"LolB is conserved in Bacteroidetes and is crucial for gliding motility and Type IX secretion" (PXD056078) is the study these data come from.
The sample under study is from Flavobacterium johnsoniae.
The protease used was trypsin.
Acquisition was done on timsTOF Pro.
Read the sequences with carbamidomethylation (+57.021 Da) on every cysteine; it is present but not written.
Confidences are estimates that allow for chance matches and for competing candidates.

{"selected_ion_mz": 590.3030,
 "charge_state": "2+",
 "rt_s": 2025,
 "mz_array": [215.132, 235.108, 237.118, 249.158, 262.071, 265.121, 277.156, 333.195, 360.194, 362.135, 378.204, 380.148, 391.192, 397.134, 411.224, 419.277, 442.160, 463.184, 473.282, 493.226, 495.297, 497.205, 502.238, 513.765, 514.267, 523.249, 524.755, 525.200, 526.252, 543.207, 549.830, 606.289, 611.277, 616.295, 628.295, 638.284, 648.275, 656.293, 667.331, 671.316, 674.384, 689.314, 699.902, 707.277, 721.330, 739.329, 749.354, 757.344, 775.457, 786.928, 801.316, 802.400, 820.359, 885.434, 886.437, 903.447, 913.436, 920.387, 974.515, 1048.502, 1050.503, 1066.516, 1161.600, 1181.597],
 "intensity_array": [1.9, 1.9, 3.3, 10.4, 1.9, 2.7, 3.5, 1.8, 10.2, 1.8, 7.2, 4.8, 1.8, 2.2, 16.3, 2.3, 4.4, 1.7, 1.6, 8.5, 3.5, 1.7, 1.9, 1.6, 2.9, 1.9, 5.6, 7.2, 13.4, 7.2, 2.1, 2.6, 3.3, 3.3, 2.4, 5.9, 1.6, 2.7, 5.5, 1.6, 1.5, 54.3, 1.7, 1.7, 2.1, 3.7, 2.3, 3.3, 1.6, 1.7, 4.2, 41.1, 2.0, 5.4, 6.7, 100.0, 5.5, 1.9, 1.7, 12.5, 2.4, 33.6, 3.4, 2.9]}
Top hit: IYTLYDYTK 99%
PTMs: none
Bond coverage: 6 of 8
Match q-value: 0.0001
Organism: Flavobacterium johnsoniae
Observed mass: 1178.591 Da
Annotation:
m/z 903.447: y7+
m/z 689.314: y5+
m/z 802.400: y6+
m/z 1066.516: y8+
m/z 411.224: y3+
m/z 526.252: y4+
m/z 1048.502: y8-H2O+
m/z 249.158: a2+
m/z 360.194: b3-H2O+
m/z 378.204: b3+
m/z 543.207: int(YDYT)
m/z 524.755: y8-H2O++
m/z 885.434: y7-H2O+
m/z 380.148: int(DYT)
m/z 442.160: int(YDY)
m/z 277.156: b2+
m/z 265.121: int(YT)
m/z 362.135: int(DYT-H2O)
m/z 473.282: b4-H2O+